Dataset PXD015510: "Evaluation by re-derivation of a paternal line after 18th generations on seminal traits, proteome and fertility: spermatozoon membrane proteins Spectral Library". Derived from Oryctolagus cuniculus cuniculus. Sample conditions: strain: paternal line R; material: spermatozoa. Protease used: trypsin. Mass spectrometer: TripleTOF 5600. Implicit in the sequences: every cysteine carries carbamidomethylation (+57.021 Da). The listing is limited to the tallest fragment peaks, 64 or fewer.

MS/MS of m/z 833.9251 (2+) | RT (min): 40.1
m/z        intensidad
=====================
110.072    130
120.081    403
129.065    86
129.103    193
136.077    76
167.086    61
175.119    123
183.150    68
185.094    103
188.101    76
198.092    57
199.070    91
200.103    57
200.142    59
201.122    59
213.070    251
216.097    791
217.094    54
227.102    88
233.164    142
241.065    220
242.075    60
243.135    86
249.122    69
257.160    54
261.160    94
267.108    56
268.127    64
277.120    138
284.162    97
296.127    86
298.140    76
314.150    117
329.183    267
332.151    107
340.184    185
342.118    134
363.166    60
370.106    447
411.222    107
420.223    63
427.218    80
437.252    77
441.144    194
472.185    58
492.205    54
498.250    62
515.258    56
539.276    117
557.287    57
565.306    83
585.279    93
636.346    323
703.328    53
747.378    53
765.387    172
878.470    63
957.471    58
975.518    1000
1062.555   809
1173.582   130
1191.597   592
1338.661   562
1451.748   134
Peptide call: TNLFESPLEAQYVR 0.99
Modified residues: none; Theoretical neutral mass: 1665.8362 Da; Mass error: -0.4 ppm; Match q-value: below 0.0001; Observed mass: 1665.836 Da; Order not fixed by the main ion series: T1-N2, Y12-V13
Fragment matches: 175.12 [y1+] | 437.25 [y3+] | 565.31 [y4+] | 636.35 [y5+] | 765.39 [y6+] | 878.47 [y7+] | 975.52 [y8+] | 1062.56 [y9+] | 1191.60 [y10+] | 1338.66 [y11+] | 1451.75 [y12+] | 216.10 [b2+] | 329.18 [b3+] | 257.16 [y2-NH3+] | 420.22 [y3-NH3+] | 747.38 [y6-H2O+] | 1173.58 [y10-H2O+] | 199.07 [b2-NH3+] | 188.10 [a2+] | 200.10 [AQ internal] | 233.16 [LF-CO internal] | 243.14 [LE internal] | 261.16 [LF internal] | 340.18 [PLE internal] | 363.17 [AQY internal] | 411.22 [PLEA internal] | 427.22 [ESPL internal] | 492.21 [EAQY internal] | 120.08 [Imm-F] | 136.08 [Imm-Y]